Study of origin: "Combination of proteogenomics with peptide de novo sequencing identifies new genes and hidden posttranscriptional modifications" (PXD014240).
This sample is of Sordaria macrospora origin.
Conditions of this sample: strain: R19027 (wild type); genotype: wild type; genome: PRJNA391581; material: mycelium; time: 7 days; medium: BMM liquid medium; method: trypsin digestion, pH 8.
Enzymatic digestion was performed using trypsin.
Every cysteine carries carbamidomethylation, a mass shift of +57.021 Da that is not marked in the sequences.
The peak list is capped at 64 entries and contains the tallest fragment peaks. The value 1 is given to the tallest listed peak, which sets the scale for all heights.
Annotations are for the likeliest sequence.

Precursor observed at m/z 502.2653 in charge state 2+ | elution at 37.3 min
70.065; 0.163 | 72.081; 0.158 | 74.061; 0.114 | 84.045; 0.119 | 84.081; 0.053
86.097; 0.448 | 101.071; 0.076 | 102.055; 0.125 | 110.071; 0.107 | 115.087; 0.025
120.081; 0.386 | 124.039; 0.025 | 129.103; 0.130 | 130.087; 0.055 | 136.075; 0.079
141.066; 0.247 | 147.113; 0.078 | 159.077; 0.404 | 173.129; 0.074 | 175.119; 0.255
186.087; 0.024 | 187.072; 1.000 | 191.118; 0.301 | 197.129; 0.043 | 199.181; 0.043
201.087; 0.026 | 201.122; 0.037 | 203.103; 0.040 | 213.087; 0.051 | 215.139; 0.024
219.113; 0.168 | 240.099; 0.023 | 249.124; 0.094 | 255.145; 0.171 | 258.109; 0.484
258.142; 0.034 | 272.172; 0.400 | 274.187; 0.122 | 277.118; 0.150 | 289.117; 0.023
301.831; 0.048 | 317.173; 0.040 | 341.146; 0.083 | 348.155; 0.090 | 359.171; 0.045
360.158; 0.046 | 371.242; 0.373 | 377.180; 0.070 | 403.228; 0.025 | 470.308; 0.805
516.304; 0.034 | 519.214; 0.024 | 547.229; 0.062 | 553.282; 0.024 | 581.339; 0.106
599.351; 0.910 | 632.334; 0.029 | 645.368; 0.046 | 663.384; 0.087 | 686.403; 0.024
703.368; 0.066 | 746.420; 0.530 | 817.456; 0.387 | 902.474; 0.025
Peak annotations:
  70.065 imm(P)
  72.081 imm(V)
  84.045 imm(E-18)
  102.055 imm(E)
  120.081 imm(F)
  159.077 a2
  175.119 y1
  187.072 b2
  191.118 AF-28 internal
  197.129 VP internal
  201.087 EA internal
  219.113 AF internal
  240.099 b3-18
  249.124 FE-28 internal
  255.145 y2-17
  258.109 b3
  272.172 y2
  277.118 FE internal
  348.155 EAF internal
  371.242 y3
  470.308 y4
  581.339 y5-18
  599.351 y5
  746.420 y6
  817.456 y7
Top candidate: GEAFEVVPR
How sure: very high
Other contenders: none found
Mods: none; Chemical formula: C45H70N12O14; Theoretical neutral mass: 1002.5134 Da; Matched intensity: 74%; From protein: T-complex protein 1 subunit theta (SMACR_01988, A0A8S8ZQT0); Position in protein: 442-450; Observed mass: 1002.516 Da; Order not fixed by the main ion series: G1-E2